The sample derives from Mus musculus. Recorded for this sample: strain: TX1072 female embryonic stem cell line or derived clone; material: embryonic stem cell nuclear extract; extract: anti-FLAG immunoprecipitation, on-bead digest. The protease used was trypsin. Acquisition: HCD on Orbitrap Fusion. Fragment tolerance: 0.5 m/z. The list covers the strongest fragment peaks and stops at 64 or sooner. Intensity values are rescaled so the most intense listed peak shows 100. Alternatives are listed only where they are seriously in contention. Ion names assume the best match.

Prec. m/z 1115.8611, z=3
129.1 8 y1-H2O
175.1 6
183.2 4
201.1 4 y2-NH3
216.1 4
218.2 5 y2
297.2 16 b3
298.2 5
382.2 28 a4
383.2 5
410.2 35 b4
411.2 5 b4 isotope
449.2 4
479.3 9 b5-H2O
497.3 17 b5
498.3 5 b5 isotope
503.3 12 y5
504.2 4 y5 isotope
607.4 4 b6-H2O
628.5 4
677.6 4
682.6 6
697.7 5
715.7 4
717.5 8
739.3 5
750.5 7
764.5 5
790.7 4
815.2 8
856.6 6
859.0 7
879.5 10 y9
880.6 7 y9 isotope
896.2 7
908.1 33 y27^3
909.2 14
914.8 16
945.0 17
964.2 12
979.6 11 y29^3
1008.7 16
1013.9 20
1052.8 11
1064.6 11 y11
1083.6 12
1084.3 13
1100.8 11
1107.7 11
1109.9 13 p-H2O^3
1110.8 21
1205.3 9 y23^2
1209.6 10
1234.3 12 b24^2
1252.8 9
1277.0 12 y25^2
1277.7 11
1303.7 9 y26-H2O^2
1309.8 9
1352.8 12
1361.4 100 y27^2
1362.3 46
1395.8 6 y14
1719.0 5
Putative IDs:
1. [-17.0265]-QNAISQPASGSTFSHHSMVSMLGKGFGDVGEAK, 99%
Modifications: cyclisation to pyroglutamate on the N-terminus
Calculated mass: 3344.5554 Da
Precursor error: +1.8 ppm
Matched intensity: 50%
Cleavages seen: 11 of 32
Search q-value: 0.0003
Order taken from the database: Q1-A3, P7-A8, S9-G10, S11-V19, S20-L22, G23-K24, G25-D28, V29-E31, A32-K33